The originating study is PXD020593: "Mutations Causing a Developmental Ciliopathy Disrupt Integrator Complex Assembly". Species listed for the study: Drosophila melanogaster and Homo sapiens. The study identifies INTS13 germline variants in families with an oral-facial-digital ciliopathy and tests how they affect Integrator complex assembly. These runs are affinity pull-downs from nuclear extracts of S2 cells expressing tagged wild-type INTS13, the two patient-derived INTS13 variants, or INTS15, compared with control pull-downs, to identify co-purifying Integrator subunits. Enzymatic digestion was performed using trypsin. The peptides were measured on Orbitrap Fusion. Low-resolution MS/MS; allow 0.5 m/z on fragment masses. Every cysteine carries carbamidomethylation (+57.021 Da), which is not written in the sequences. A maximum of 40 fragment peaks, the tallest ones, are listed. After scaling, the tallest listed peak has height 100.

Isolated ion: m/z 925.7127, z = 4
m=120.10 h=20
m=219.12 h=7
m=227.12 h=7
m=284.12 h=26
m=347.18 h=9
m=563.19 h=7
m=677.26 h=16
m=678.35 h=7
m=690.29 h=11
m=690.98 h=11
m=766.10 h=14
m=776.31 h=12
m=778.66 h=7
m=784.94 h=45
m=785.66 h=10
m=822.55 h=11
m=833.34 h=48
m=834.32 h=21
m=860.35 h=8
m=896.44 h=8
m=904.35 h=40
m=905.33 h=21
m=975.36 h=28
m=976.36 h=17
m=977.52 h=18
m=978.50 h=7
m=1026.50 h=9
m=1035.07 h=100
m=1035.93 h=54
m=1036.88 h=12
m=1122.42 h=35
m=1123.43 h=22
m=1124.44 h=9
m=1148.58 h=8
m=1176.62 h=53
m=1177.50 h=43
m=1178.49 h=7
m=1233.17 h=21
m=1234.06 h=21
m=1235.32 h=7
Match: SPNCQGLMHLSGRPIAAYDPEGLIFAAGVNSESIK 90%
Molecular formula: C161H255N45O51S2
Theoretical neutral mass: 3698.8185 Da
Backbone bonds with an ion: 13 of 34
From protein: WD repeat-containing protein 82 (Wdr82, Q9VLN1)
Residues: 140-174
Order taken from the database: S1-A17, P20-G22, S31-E32, S33-K35
What each peak is:
120.10	immonium F
347.18	y3
563.19	y5
677.26	y6
678.35	y6+i
690.29	b19(3+)
776.31	y7
784.94	b22(3+)
822.55	b23(3+)
833.34	y8
834.32	y8+i
896.44	b17(2+)
904.35	y9
905.33	y9+i
975.36	y10
976.36	y10+i
977.52	b18(2+)
1035.07	b19(2+)
1122.42	y11
1123.43	y11+i
1176.62	b22(2+)
1233.17	b23(2+)